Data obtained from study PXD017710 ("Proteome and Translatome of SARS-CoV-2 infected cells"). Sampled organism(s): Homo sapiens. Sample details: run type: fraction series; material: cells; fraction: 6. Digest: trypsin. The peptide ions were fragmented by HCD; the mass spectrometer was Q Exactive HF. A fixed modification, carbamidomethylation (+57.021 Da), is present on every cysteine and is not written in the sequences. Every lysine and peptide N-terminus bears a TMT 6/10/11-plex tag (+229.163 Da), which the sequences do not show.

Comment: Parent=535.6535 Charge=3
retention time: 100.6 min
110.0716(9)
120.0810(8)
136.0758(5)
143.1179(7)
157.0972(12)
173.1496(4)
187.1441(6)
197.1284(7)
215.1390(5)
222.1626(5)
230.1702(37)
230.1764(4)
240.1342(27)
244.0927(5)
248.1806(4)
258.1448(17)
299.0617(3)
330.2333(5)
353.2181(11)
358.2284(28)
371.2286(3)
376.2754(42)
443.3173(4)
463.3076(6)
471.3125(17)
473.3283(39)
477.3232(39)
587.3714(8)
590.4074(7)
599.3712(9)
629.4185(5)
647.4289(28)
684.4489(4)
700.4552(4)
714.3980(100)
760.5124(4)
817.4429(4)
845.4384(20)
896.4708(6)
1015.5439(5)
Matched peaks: 187.1441 -> int. LT-CO, 197.1284 -> int. LT-H2O, 215.1390 -> int. LT, 230.1702 -> cleaved tag, 244.0927 -> int. QD, 330.2333 -> a1, 358.2284 -> b1, 376.2754 -> y1, 443.3173 -> a2, 471.3125 -> b2, 477.3232 -> y2, 590.4074 -> y3, 599.3712 -> b3, 629.4185 -> y4-H2O, 647.4289 -> y4, 714.3980 -> b4, 760.5124 -> y5, 817.4429 -> a5, 845.4384 -> b5, 1015.5439 -> b7
Top hit: QIQDMLGLTK, probability 0.99
Mods: only the fixed ones
Monoisotopic mass: 1603.9373 Da
Bond coverage: 9 of 9
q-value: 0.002
From protein: Protein transport protein Sec23B (SEC23B, Q15437)
Neutral mass: 1603.939 Da
Order not fixed by the main ion series: none